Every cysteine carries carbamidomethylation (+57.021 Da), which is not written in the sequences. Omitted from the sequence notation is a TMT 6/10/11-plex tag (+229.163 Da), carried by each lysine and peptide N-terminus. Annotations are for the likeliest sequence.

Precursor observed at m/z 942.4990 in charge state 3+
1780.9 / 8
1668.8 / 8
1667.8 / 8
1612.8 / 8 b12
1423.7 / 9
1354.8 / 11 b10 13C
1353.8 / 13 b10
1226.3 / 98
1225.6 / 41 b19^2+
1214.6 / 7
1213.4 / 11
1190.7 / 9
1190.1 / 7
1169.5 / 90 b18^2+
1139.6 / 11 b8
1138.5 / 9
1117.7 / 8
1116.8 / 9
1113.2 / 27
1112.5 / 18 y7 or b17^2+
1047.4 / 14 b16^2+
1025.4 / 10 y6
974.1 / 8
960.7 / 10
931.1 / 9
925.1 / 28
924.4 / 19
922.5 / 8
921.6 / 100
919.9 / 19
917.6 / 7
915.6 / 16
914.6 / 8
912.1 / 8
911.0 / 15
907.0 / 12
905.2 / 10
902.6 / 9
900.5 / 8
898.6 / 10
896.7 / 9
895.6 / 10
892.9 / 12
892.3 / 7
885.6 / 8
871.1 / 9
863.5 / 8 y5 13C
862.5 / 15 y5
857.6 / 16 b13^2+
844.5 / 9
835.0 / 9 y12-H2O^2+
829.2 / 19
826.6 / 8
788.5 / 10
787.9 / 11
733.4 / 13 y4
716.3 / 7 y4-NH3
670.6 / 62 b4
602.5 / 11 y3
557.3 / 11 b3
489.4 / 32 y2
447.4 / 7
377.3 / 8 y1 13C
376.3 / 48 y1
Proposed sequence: DVLLPGEWDVCVTSYEMLIK
How sure: confident, 99%
Other possibilities: none found
Theoretical neutral mass: 2824.4797 Da; Precursor error: -1.6 ppm; Matched intensity: 42%; Measured neutral mass: 2824.475 Da; Residues whose order the peaks leave open: D1-L3, P5-W8, D9-V10, C11-V12

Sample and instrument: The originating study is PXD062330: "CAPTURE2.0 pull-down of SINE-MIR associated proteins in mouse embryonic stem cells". The sample was sourced from Mus musculus. CAPTURE2.0 biotin pull-down eluates digested on S-Trap micro columns, TMTsixplex labelled and pooled; nanoLC on ACQUITY BEH C18 column coupled to Orbitrap Eclipse Tribrid, LC-MS/MS. Conditions of this sample: strain: embryonic stem cells; material: cells; extract: CAPTURE2.0 biotin pull-down (biotinylated dCas9 with MIR-targeting sgRNAs). The peptides result from digestion with trypsin. Acquisition details: instrument Orbitrap Eclipse, fragmentation CID. Fragment m/z values are accurate only to about 0.5.